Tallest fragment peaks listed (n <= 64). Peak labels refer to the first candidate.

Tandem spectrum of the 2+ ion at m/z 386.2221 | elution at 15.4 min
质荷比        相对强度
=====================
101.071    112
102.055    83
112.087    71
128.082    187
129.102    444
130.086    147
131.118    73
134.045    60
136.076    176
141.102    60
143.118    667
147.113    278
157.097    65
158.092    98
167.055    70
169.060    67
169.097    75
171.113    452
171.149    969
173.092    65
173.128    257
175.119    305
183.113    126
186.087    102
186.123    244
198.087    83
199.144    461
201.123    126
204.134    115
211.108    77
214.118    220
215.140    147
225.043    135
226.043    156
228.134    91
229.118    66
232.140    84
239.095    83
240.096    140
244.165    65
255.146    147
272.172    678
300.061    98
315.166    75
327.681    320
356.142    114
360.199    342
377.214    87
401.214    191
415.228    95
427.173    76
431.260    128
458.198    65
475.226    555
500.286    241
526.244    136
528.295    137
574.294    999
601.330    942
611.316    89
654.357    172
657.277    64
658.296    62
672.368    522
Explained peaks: y1 at 175.119, y2 at 272.172, y3 at 401.214, y4 at 500.286, y5 at 601.330, y6 at 672.368, b2 at 171.113, y1-NH3 at 158.092, y2-NH3 at 255.146, y6-H2O at 654.357, y6-H2O 2+ at 327.681, a2 at 143.118, a3 at 244.165, precursor-H2O 2+ at 377.214, immonium E at 102.055, immonium R-NH3 at 112.087
Interpretation: VATVEPR
Estimated probability: 99%
Other candidates: none found
Elemental formula: C33H58N10O11
Theoretical neutral mass: 770.4287 Da
Precursor error: +1.3 ppm
Species: Marchantia polymorpha

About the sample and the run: Material from Marchantia polymorpha was analysed. Thalli with rhizoids ground, urea/DTT extraction, chloroform-methanol precipitation, trypsin digest; pooled library SCX StageTip fractionation; EASY-nLC 1200 C18 nanoLC, Q Exactive Plus, data-dependent Top15 HCD. Sample conditions: run type: fraction series; material: thallus with rhizoids; pooled conditions: Tak-1, Tak-2, Mpfer-1, Mpmri-1; extract: strong cation exchange fractionation; fraction: SCX fraction 5. Peptides were produced with trypsin as the protease. Measured on Q Exactive Plus (HCD).